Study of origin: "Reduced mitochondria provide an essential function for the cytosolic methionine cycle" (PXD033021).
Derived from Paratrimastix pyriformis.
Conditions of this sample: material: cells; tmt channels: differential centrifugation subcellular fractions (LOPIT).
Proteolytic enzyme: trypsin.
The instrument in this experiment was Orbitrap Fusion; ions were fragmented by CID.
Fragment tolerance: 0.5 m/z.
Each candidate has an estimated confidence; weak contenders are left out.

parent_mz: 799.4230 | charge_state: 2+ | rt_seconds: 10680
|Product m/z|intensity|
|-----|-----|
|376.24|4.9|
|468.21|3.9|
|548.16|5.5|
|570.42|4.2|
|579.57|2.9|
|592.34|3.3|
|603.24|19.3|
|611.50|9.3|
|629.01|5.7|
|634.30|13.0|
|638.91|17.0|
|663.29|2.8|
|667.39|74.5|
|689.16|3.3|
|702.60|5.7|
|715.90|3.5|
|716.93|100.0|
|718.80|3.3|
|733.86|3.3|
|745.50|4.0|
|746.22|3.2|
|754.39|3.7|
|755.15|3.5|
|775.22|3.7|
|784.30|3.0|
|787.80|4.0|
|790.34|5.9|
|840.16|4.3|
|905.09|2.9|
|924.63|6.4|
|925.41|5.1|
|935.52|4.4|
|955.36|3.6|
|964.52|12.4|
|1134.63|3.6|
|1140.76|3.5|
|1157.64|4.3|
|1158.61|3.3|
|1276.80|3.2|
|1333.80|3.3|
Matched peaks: 592.34 y6, 634.30 b3, 663.29 y7, 935.52 b6, 964.52 y10, 1134.63 b8, 1276.80 b10, 1333.80 b11
Suggested sequence: [TMT6plex]-AFWPGFAQAAGVF
Match confidence: 90%
Other contenders: nothing close
Modified residues: a TMT 6/10/11-plex tag on the N-terminus; Chemical formula: C77[13C]4H109N16[15N]O17; Monoisotopic mass: 1596.8292 Da; Precursor error: +1.4 ppm; Matched intensity: 12%; Organism: Paratrimastix pyriformis; Precursor neutral mass: 1596.831 Da; Stretches of unproven order: A1-W3, P4-F6, V12-F13